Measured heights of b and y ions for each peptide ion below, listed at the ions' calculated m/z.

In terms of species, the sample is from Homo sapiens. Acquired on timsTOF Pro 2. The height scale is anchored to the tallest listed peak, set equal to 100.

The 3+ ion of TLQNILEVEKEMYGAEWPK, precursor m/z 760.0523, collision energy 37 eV
<peaks>
1428.740 -> I=59 <b12>
1367.630 -> I=58 <y11>
1040.562 -> I=67 <b9>
1032.509 -> I=95 <y17++>
981.450 -> I=42 <y8>
968.480 -> I=56 <y16++>
911.458 -> I=47 <y15++>
854.916 -> I=68 <y14++>
798.374 -> I=100 <y13++>
733.853 -> I=43 <y12++>
687.346 -> I=12 <y6>
684.319 -> I=12 <y11++>
630.325 -> I=80 <y5>
570.325 -> I=42 <b5>
430.245 -> I=34 <y3>
343.198 -> I=66 <b3>
244.166 -> I=37 <y2>
</peaks>

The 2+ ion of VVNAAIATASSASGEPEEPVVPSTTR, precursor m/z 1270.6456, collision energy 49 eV
<peaks>
1684.802 -> I=20 <b18>
1555.760 -> I=77 <y15>
1484.723 -> I=100 <y14>
1397.691 -> I=97 <y13>
1329.664 -> I=98 <b15>
1211.627 -> I=79 <y11>
1056.568 -> I=58 <b12>
898.499 -> I=60 <b10>
856.489 -> I=82 <y8>
740.430 -> I=71 <b8>
660.367 -> I=92 <y6>
561.299 -> I=73 <y5>
</peaks>

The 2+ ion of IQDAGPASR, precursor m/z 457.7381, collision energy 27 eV
<peaks>
801.385 -> I=50 <y8>
740.357 -> I=42 <b8>
673.326 -> I=100 <y7>
653.325 -> I=25 <b7>
558.299 -> I=57 <y6>
487.262 -> I=51 <y5>
485.235 -> I=26 <b5>
430.241 -> I=21 <y4>
428.214 -> I=78 <b4>
333.188 -> I=43 <y3>
</peaks>

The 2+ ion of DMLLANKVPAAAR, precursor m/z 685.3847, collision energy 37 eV
<peaks>
1123.695 -> I=21 <y11>
1010.611 -> I=26 <y10>
982.539 -> I=25 <b9>
897.526 -> I=33 <y9>
885.486 -> I=27 <b8>
826.489 -> I=85 <y8>
786.418 -> I=25 <b7>
712.446 -> I=19 <y7>
658.323 -> I=38 <b6>
584.352 -> I=62 <y6>
544.280 -> I=25 <b5>
485.283 -> I=100 <y5>
473.243 -> I=31 <b4>
388.230 -> I=31 <y4>
360.159 -> I=60 <b3>
247.075 -> I=53 <b2>
</peaks>

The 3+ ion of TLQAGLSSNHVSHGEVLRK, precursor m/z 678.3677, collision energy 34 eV
<peaks>
1024.590 -> I=34 <y9>
925.521 -> I=31 <y8>
909.982 -> I=71 <y17++>
845.953 -> I=42 <y16++>
810.434 -> I=62 <y15++>
781.924 -> I=100 <y14++>
725.381 -> I=36 <y13++>
701.430 -> I=5 <y6>
581.328 -> I=62 <y10++>
343.198 -> I=21 <b3>
</peaks>

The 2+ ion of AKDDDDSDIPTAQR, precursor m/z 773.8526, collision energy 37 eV
<peaks>
1347.566 -> I=30 <y12>
1232.539 -> I=29 <y11>
1002.485 -> I=41 <y9>
975.390 -> I=93 <b9>
862.306 -> I=58 <b8>
800.426 -> I=52 <y7>
685.399 -> I=38 <y6>
572.315 -> I=100 <y5>
545.220 -> I=66 <b5>
430.193 -> I=30 <b4>
315.166 -> I=41 <b3>
</peaks>

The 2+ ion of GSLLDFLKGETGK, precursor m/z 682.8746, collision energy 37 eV
<peaks>
1218.636 -> I=31 <b12>
1107.604 -> I=21 <y10>
1060.567 -> I=13 <b10>
994.520 -> I=100 <y9>
879.493 -> I=35 <y8>
732.425 -> I=32 <y7>
633.324 -> I=78 <b6>
619.341 -> I=75 <y6>
491.246 -> I=63 <y5>
486.256 -> I=45 <b5>
434.225 -> I=41 <y4>
371.229 -> I=77 <b4>
305.182 -> I=55 <y3>
</peaks>

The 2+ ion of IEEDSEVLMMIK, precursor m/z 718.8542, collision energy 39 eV
<peaks>
1323.617 -> I=6 <y11>
1194.574 -> I=31 <y10>
1065.532 -> I=56 <y9>
950.505 -> I=40 <y8>
915.431 -> I=53 <b8>
734.430 -> I=50 <y6>
635.362 -> I=64 <y5>
487.203 -> I=74 <b4>
372.177 -> I=100 <b3>
</peaks>

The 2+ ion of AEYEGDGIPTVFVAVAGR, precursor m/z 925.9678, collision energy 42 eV
<peaks>
1487.785 -> I=11 <y15>
1378.652 -> I=10 <b13>
1358.743 -> I=14 <y14>
1301.721 -> I=6 <y13>
1279.584 -> I=12 <b12>
1186.694 -> I=14 <y12>
1132.516 -> I=13 <b11>
1129.673 -> I=18 <y11>
1016.589 -> I=94 <y10>
919.536 -> I=14 <y9>
835.347 -> I=100 <b8>
818.488 -> I=9 <y8>
722.263 -> I=19 <b7>
719.420 -> I=20 <y7>
665.241 -> I=28 <b6>
572.352 -> I=18 <y6>
550.214 -> I=16 <b5>
493.193 -> I=17 <b4>
473.283 -> I=4 <y5>
402.246 -> I=33 <y4>
364.150 -> I=10 <b3>
303.178 -> I=20 <y3>
232.140 -> I=18 <y2>
</peaks>

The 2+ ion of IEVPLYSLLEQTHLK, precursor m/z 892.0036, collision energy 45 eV
<peaks>
1540.873 -> I=15 <y13>
1523.810 -> I=28 <b13>
1441.805 -> I=59 <y12>
1344.752 -> I=55 <y11>
1231.668 -> I=64 <y10>
1157.645 -> I=62 <b10>
1068.605 -> I=82 <y9>
1028.603 -> I=18 <b9>
981.573 -> I=55 <y8>
915.519 -> I=42 <b8>
868.489 -> I=61 <y7>
802.435 -> I=63 <b7>
755.405 -> I=42 <y6>
715.403 -> I=49 <b6>
626.362 -> I=100 <y5>
552.339 -> I=44 <b5>
498.303 -> I=34 <y4>
439.255 -> I=42 <b4>
397.256 -> I=32 <y3>
342.202 -> I=29 <b3>
260.197 -> I=54 <y2>
243.134 -> I=85 <b2>
</peaks>

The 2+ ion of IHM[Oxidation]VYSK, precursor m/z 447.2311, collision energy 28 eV
<peaks>
780.371 -> I=20 <y6>
747.349 -> I=27 <b6>
643.312 -> I=100 <y5>
497.254 -> I=53 <b4>
496.277 -> I=30 <y4>
398.186 -> I=52 <b3>
397.208 -> I=40 <y3>
251.150 -> I=46 <b2>
</peaks>

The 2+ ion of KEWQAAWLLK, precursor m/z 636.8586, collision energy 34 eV
<peaks>
1144.615 -> I=92 <y9>
1126.604 -> I=81 <b9>
1015.572 -> I=90 <y8>
1013.520 -> I=100 <b8>
900.436 -> I=66 <b7>
829.493 -> I=71 <y7>
714.357 -> I=63 <b6>
701.434 -> I=92 <y6>
559.360 -> I=66 <y4>
444.224 -> I=97 <b3>
</peaks>

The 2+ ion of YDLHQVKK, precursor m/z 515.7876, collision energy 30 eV
<peaks>
867.505 -> I=24 <y7>
756.367 -> I=82 <b6>
657.299 -> I=44 <b5>
639.394 -> I=49 <y5>
529.241 -> I=35 <b4>
502.335 -> I=55 <y4>
279.098 -> I=100 <b2>
</peaks>

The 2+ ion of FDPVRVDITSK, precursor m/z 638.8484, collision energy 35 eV
<peaks>
1130.584 -> I=4 <b10>
1129.621 -> I=37 <y10>
1014.594 -> I=62 <y9>
942.504 -> I=61 <b8>
829.420 -> I=42 <b7>
662.372 -> I=28 <y6>
615.325 -> I=26 <b5>
448.277 -> I=43 <y4>
360.155 -> I=51 <b3>
335.193 -> I=100 <y3>
263.103 -> I=62 <b2>
</peaks>